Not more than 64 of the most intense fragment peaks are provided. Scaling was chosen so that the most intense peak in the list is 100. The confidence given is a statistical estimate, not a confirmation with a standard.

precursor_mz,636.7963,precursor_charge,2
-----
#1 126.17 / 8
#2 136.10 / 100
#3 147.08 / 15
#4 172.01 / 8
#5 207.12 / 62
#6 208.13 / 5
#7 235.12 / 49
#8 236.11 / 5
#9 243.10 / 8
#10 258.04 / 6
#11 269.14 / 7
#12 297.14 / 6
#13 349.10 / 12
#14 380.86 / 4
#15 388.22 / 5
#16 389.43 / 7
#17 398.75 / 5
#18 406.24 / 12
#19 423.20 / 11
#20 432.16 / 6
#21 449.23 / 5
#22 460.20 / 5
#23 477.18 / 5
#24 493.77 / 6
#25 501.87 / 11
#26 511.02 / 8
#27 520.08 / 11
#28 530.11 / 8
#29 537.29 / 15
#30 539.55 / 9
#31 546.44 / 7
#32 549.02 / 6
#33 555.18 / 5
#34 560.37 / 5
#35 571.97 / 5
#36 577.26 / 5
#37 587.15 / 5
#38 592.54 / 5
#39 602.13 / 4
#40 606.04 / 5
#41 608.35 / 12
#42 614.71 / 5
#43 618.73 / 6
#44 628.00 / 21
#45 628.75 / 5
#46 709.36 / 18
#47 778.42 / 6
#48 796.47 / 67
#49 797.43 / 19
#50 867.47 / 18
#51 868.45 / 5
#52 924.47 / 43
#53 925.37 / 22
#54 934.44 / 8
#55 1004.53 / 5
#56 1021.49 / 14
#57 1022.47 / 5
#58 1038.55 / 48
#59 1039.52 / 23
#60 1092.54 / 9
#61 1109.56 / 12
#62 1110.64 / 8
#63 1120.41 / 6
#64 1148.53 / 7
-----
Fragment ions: 147.08 [y1 +K]; 423.20 [y3 +FE]; 537.29 [y4 +N]; 608.35 [y5 +A]; 709.36 [y6 +T]; 796.47 [y7 +S]; 398.75 [y7^2]; 867.47 [y8 +A]; 924.47 [y9 +G]; 1038.55 [y10 +N]; 520.08 [y10^2]; 1109.56 [y11 +A]; 235.12 [b2 +YA]; 349.10 [b3 +N]; 406.24 [b4 +G]; 477.18 [b5 +A]; 778.42 [y7-H2O]; 1021.49 [y10-NH3]; 1092.54 [y11-NH3]; 388.22 [b4-H2O]; 460.20 [b5-NH3]; 207.12 [a2]; 449.23 [a5]; 628.00 [precursor-H2O^2]; 797.43 [y7 13C]; 868.45 [y8 13C]; 925.37 [y9 13C]; 1022.47 [y10-NH3 13C]; 1039.52 [y10 13C]; 1110.64 [y11 13C]
Best hit: YANGASTANFEK
P(correct): 99%
PTMs: none; Formula: C55H81N15O20; Calculated mass: 1271.5782 Da; Precursor mass error: -0.1 ppm; Matched intensity: 65%; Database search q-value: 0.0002; Taxon: Ruminiclostridium cellulolyticum; Neutral mass: 1271.578 Da; Order not shown by the fragments: F10-E11

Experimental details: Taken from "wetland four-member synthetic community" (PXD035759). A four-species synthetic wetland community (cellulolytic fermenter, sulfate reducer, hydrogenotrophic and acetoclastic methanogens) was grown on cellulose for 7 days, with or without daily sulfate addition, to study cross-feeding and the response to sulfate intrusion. Conditions of this sample: organism: Ruminiclostridium cellulolyticum + Desulfovibrio vulgaris + Methanospirillum hungatei + Methanosaeta concilii; strain: H10 + Hildenborough + JF-1 + GP6; material: cells (quad-culture cell pellet); medium: modified VM medium with 10 g/L cellulose. Digestion was done with trypsin. Spectra were recorded on LTQ Orbitrap Elite using HCD fragmentation. Fragment m/z values are accurate only to about 0.5.